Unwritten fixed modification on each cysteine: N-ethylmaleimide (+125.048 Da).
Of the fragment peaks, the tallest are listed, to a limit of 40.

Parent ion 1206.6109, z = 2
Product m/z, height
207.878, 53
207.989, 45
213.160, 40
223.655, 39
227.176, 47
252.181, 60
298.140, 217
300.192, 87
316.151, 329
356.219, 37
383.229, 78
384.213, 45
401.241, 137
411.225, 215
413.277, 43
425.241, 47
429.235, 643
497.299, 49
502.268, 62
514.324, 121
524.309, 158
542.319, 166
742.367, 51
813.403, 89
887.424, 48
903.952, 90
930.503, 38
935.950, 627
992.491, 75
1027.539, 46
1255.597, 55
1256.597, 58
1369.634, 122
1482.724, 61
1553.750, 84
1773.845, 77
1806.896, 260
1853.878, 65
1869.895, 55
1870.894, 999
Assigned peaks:
  252.181 y2 +PK[Label:13C(6)15N(2)]
  742.367 y6
  813.403 y7 +A
  1027.539 y9 +TI
  1255.597 y10 +C
  1369.634 y11 +N
  1482.724 y12 +L
  1553.750 y13 +A
  1773.845 y15 +GY
  887.424 y15^2+
  1870.894 y16 +P
  935.950 y16^2+
  992.491 y17^2+ +I
  316.151 b3 +ESV
  429.235 b4 +L
  542.319 b5 +I
  930.503 b9
  1806.896 y16-CH4SO
  1853.878 y16-NH3
  903.952 y16-CH4SO^2+
  298.140 b3-H2O
  411.225 b4-H2O
  524.309 b5-H2O
  401.241 a4
  514.324 a5
  213.160 internal-VL
  227.176 internal-LI
  300.192 internal-SVL
  413.277 internal-SVLI
  502.268 internal-PGYAL
  1256.597 y10 13C
Possible identities: {"ESVLIPGYALNCTIASQQM[Oxidation]PK[Label:13C(6)15N(2)]": 0.99}
Formula: C99[13C]6H170N24[15N]2O34S2; Precursor mass error: +4.8 ppm; Intensity explained: 92%; Cleavages seen: 12 of 20; Source protein: T-complex protein 1 subunit alpha (CCT1, P12613); Taxon: Drosophila melanogaster; Measured neutral mass: 2411.207 Da

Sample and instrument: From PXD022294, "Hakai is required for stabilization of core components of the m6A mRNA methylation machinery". Species sampled: Drosophila melanogaster. The sample: strain: S2R+; material: cells; silac mix: Hakai knockdown (heavy) vs lacZ control knockdown (light), forward. Protease used: trypsin. MS/MS on Q Exactive Plus, fragmentation by HCD.